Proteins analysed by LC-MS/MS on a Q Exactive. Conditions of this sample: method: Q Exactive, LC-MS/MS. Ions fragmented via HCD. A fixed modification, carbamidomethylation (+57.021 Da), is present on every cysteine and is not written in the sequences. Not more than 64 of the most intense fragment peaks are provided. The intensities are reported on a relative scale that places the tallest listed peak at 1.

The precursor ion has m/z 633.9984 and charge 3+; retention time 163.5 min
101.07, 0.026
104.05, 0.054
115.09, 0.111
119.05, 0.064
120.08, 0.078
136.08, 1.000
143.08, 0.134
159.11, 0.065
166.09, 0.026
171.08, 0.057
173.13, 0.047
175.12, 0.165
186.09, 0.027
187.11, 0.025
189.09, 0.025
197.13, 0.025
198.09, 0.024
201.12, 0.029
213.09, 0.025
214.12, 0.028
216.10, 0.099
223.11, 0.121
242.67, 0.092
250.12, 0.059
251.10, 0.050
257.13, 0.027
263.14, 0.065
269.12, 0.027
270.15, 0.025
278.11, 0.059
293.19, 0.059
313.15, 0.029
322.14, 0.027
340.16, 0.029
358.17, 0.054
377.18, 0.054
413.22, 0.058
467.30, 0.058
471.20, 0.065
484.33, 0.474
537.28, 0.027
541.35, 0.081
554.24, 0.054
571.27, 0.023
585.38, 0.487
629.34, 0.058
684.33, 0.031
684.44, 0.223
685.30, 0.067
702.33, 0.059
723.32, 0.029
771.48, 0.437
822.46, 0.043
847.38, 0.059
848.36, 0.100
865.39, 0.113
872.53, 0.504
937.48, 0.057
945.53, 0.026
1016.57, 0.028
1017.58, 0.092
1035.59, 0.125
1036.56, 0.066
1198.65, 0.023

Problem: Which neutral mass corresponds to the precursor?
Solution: First m/z − 1.00728, then × 3: 1898.973 Da.

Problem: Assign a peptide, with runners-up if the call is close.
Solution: AANTMVNYYTSVTPVLR
Certainty: 0.99

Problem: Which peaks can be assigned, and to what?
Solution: Imm-Y 136.08, y8 872.53, y5 585.38, y4 484.33, y7 771.48, y6 684.44, y1 175.12, b2 143.08, y9 1035.59, b8 865.39, a2 115.09, b8-NH3 848.36, internal NT 216.10, y4^2 242.67, y9-H2O 1017.58, b7-NH3 685.30, b5-H2O 471.20, internal SV-CO 159.11, b8-H2O 847.38, y5^2 293.19, internal NY 278.11, b7 702.33, internal NY-CO 250.12, y4-NH3 467.30, internal TS-H2O 171.08, internal VNY 377.18, Imm-M 104.05, b4 358.17, internal VT-CO 173.13, internal VT 201.12, b4-H2O 340.16, internal VN 214.12, internal AN 186.09, b3 257.13, internal TS 189.09, internal SV 187.11, internal PV 197.13, internal NT-H2O 198.09, y10 1198.65

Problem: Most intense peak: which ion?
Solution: m/z 136.08: Imm-Y, the immonium ion of tyrosine.